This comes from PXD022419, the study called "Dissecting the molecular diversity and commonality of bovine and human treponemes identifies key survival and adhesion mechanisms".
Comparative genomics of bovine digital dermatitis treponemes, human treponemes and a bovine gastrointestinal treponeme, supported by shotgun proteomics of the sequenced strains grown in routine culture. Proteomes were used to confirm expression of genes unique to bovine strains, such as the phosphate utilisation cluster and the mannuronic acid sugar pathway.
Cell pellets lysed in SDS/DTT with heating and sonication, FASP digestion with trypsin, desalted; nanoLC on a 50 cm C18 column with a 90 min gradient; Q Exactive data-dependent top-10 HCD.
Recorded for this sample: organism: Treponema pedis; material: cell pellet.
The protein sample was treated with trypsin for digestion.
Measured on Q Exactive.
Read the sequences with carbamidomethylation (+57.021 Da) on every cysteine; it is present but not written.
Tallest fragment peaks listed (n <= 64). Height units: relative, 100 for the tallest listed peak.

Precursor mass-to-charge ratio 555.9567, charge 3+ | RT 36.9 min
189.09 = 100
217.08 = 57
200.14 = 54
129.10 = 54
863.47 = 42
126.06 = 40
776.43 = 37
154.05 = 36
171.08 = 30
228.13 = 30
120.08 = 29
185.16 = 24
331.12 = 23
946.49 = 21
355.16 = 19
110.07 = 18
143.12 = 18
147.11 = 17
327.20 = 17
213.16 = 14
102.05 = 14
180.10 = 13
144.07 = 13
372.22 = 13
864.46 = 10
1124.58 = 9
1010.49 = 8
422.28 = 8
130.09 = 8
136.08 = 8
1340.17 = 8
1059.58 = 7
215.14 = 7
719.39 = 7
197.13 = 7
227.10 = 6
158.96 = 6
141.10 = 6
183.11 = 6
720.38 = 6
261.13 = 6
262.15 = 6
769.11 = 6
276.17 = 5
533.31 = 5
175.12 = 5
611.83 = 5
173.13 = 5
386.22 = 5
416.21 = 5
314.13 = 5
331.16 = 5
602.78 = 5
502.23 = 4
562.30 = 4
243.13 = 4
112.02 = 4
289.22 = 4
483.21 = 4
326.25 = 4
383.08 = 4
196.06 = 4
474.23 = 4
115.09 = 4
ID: SENLVLM[Oxidation]SPEQFKK (prob. 99%)
Elemental formula: C73H120N18O24S | Monoisotopic mass: 1664.8444 Da | Mass error: +2.3 ppm | Backbone bonds with an ion: 9 of 13 | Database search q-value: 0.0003 | Source protein: Coenzyme A disulfide reductase (TPE_2679, S6A585) | Location: 57-70 | Measured neutral mass: 1664.848 Da | Order not fixed by the main ion series: S1-E2, P9-Q11, F12-K13
Annotation: 102.05: immonium E | 120.08: immonium F | 129.10: y1-H2O+ | 130.09: y1-NH3+ | 147.11: y1+ | 189.09: a2+ | 217.08: b2+ | 314.13: int. SPE | 326.25: int. LVL | 327.20: int. NLV | 331.12: b3+ | 355.16: int. PEQ | 422.28: y3+ | 502.23: int. PEQF | 533.31: y4-NH3+ | 562.30: y9++ | 611.83: y10++ | 776.43: y6+ | 863.47: y7+ | 1010.49: y8+ | 1059.58: y9-CH4SO+